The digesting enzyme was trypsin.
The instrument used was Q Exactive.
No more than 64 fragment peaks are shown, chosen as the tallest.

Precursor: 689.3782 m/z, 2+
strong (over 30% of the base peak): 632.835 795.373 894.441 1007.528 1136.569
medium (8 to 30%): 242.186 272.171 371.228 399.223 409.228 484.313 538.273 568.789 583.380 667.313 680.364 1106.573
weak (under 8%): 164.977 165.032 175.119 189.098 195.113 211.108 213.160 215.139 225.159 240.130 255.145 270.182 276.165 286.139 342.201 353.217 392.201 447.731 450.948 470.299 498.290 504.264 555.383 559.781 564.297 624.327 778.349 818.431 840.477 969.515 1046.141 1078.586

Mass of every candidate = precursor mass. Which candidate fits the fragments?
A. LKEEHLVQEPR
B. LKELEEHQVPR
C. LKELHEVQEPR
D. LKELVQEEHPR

LKELVQEEHPR, candidate D.

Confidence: 99%
Marked peaks:
- 1136.569: y9
- 894.441: y7
- 795.373: y6
- 1007.528: y8
- 632.835: y10++
- 272.171: y2
- 371.228: b3
- 568.789: y9++
- 409.228: y3
- 667.313: y5
- 242.186: b2
- 680.364: parent-H2O++
- 1106.573: b9
- 538.273: y4
- 583.380: b5
- 484.313: b4
- 175.119: y1
- 1078.586: a9
- 353.217: b3-H2O
- 559.781: y9-H2O++
- 778.349: y6-NH3
- 470.299: int KELV
- 624.327: y10-NH3++
- 840.477: b7
- 555.383: a5
- 969.515: b8
- 342.201: int ELV
- 255.145: y2-NH3
- 504.264: y8++
- 392.201: y3-NH3
- 225.159: b2-NH3
- 213.160: int LV